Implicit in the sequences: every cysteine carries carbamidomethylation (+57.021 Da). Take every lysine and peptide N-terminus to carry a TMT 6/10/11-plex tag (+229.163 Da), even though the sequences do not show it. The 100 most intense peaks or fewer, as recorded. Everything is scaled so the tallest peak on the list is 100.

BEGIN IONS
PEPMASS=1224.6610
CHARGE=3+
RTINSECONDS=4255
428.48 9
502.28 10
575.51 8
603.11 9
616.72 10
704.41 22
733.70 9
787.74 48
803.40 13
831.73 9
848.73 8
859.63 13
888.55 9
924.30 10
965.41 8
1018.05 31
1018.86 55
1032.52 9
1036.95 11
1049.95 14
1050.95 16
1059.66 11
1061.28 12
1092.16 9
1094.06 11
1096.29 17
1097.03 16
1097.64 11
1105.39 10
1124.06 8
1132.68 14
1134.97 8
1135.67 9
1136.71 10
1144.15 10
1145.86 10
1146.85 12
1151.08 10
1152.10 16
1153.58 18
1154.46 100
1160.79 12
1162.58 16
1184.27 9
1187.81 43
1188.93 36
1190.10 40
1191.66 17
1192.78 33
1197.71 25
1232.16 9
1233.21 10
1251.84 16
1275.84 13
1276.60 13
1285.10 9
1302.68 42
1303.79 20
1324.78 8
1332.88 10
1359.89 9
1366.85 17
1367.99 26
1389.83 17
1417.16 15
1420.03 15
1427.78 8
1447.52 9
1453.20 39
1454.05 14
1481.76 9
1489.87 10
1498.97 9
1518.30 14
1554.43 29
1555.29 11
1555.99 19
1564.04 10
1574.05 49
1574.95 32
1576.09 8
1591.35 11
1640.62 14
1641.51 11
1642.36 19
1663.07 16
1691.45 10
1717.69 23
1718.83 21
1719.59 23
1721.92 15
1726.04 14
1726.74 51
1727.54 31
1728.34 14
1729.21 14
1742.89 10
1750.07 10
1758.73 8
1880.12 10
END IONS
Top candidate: VVFEGLKGGLDFLKDDENINSQPFM(+15.99)R 0.90
PTMs: oxidation on M25; Formula: C157[13C]12H266N37[15N]3O48S; Calculated monoisotopic mass: 3670.9638 Da; Precursor error: -0.7 ppm; Backbone bonds with an ion: 10 of 25; Residues whose order the peaks leave open: V1-V2, G5-G8, G9-D11, F12-K14, D16-E17, I19-S21, Q22-R26
Explained peaks: 428.48 = b2 | 575.51 = b3 | 704.41 = b4 | 787.74 = b11^2+ | 1049.95 = y15^2+ | 1096.29 = b14^2+ | 1153.58 = b15^2+ | 1192.78 = y18^2+ | 1275.84 = b17^2+ | 1332.88 = b18^2+ | 1481.76 = y12 | 1489.87 = b21^2+ | 1555.99 = b11-H2O | 1574.05 = b11 | 1574.95 = b11 iso1

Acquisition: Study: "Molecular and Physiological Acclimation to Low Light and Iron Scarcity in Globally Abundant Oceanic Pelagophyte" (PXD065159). Origin (species): Pelagomonas calceolata. Sample details: strain: CCMP1756; material: cells; medium: Aquil synthetic seawater; mixed conditions: iron replete, deplete and resupply at high and low light, day and night, plus pooled reference; fraction: 9. Peptides were generated by digestion with trypsin. Mass spectrometer LTQ Orbitrap Velos, fragmentation CID. Fragments were measured at unit resolution, so match them within 0.5 m/z.